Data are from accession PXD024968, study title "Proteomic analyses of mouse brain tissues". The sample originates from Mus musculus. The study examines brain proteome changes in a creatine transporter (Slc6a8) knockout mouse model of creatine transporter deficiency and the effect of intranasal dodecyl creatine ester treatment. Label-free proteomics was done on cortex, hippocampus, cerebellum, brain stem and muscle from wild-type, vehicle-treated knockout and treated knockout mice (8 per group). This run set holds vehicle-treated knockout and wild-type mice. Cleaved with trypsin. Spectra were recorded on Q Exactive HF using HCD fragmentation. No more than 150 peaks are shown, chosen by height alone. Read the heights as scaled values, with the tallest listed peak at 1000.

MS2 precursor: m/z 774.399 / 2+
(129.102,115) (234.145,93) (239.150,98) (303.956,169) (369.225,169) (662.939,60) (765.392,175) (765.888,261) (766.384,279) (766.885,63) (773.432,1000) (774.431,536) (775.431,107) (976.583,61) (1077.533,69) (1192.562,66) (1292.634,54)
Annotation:
129.102	y1-H2O
234.145	y2
239.150	b2-H2O
765.392	p-H2O^2
765.888	p-NH3^2
766.384	p-NH3^2 M+1
766.885	p-NH3^2 M+2
1077.533	y9
1192.562	y10
Sequences that fit:
  QKVDEKETNLESK (probable)
Modifications: none | Chemical formula: C64H110N18O26 | Explained intensity: 36% | Backbone bonds with an ion: 3 of 12 | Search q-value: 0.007 | From protein: Smoothelin-like protein 1 (Smtnl1, Q99LM3) | Position in protein: 139-151 | Protein's organism: Mus musculus | Order not fixed by the main ion series: Q1-V3, E5-E11, S12-K13